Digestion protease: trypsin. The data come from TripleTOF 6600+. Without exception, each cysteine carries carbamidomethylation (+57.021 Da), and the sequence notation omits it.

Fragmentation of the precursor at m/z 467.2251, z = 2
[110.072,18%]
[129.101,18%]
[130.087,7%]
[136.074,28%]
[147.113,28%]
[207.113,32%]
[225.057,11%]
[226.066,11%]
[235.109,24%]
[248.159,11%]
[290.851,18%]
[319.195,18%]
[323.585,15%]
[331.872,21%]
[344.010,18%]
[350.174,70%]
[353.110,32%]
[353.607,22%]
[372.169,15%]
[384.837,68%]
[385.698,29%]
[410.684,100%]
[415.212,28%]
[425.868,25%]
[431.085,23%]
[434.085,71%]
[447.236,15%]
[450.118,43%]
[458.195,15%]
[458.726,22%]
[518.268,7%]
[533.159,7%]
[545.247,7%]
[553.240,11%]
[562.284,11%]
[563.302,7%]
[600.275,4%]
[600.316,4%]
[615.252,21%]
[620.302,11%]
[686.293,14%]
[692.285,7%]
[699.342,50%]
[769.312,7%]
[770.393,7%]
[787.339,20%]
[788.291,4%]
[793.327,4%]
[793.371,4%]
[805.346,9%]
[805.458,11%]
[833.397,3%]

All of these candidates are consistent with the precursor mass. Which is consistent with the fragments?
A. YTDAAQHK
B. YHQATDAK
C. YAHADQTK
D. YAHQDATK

Best fit: D
Count of matched b and y ions: 4 for A, 4 for B, 11 for C and 13 for D.

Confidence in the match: 99%
Annotation: 147.11 is y1 | 248.16 is y2 | 319.20 is y3 | 562.28 is y5 | 699.34 is y6 | 350.17 is y6++ | 770.39 is y7 | 385.70 is y7++ | 235.11 is b2 | 372.17 is b3 | 615.25 is b5 | 686.29 is b6 | 787.34 is b7 | 129.10 is y1-H2O | 130.09 is y1-NH3 | 545.25 is y5-NH3 | 769.31 is b7-H2O | 207.11 is a2 | 110.07 is imm(H) | 136.07 is imm(Y)